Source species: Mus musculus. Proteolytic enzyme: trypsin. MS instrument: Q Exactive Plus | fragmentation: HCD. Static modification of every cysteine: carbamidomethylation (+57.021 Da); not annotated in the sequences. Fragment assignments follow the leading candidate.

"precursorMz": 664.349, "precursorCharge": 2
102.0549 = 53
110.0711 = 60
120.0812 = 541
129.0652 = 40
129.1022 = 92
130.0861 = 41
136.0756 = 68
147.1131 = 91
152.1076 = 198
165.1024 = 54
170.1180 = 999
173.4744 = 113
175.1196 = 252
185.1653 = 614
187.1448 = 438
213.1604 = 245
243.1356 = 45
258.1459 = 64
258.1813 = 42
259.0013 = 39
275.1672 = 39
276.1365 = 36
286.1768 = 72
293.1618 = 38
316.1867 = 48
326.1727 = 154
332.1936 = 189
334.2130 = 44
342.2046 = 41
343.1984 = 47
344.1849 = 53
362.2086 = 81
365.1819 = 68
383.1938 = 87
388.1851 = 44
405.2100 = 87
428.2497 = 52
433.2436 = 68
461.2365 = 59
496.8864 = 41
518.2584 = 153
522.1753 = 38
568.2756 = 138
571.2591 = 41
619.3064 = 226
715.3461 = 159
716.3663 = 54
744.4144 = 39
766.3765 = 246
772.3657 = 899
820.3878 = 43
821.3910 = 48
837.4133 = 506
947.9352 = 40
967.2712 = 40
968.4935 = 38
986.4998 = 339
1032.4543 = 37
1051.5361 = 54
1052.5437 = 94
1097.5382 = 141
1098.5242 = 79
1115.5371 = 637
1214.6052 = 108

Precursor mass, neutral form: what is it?
By the relation M = (m/z − 1.00728) × 2, M is 1326.683 Da.

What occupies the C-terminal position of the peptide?
R, arginine.

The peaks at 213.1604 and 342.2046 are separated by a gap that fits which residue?
It works out to 129.0442, which fits glutamate (E) (residue mass 129.0426).

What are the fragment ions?
102.0549 -> imm E; 120.0812 -> imm F; 136.0756 -> imm Y; 175.1196 -> y1; 185.1653 -> a2; 213.1604 -> b2; 316.1867 -> internal EK(hib)-CO; 326.1727 -> internal EK(hib)-H2O; 342.2046 -> b3; 344.1849 -> internal EK(hib); 388.1851 -> y3-NH3; 405.2100 -> y3; 568.2756 -> y4; 715.3461 -> y5; 772.3657 -> y6; 968.4935 -> y7-H2O; 986.4998 -> y7; 1097.5382 -> y8-H2O; 1098.5242 -> y8-NH3; 1115.5371 -> y8; 1214.6052 -> y9

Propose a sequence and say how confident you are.
- IVEK(hib)GFYTER: good

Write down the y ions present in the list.
y1, y3, y4, y5, y6, y7, y8 and y9.

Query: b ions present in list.
b2 and b3.